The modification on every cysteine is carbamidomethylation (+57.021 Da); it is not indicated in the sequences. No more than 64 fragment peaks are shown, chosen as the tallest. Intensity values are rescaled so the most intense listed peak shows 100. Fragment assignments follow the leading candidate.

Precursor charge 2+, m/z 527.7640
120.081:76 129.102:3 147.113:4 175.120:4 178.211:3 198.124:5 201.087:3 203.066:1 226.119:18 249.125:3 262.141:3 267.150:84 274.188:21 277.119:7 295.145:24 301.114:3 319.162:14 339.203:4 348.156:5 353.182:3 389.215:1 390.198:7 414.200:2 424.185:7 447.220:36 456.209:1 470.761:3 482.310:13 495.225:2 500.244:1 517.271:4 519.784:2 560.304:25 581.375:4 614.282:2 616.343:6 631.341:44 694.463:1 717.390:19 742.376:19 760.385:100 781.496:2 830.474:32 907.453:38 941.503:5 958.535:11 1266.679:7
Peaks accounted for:
| m/z | ion |
|---|---|
| 760.385 | y(8) |
| 267.150 | a(2) |
| 120.081 | imm(F) |
| 631.341 | y(7) |
| 907.453 | y(9) |
| 447.220 | y(5) |
| 560.304 | y(6) |
| 295.145 | b(2) |
| 742.376 | y(8)-H2O |
| 319.162 | y(3) |
| 390.198 | y(4) |
| 277.119 | FE internal |
| 424.185 | b(3) |
| 348.156 | FEA internal |
| 147.113 | y(1) |
| 249.125 | FE-CO internal |
| 301.114 | GAGD internal |
| 201.087 | EA internal |
| 129.102 | y(1)-H2O |
| 262.141 | y(2) |
| 495.225 | b(4) |
Candidate peptides:
1) FFEALGAGDK, probability 99%
PTMs: none
Mass error: +0.3 ppm
Intensity explained: 74%
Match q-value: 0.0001

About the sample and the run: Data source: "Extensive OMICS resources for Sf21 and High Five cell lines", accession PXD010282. The study covers Spodoptera frugiperda and Trichoplusia ni. Recorded for this sample: strain: High Five; material: cells; extract: tryptic peptides, high pH reversed-phase prefractionated; method: MaxQuant Andromeda peak list, HCD FTMS. The protein sample was treated with trypsin for digestion. The peak lists were processed by MaxQuant, which moves fragments of known charge to their 1+ m/z.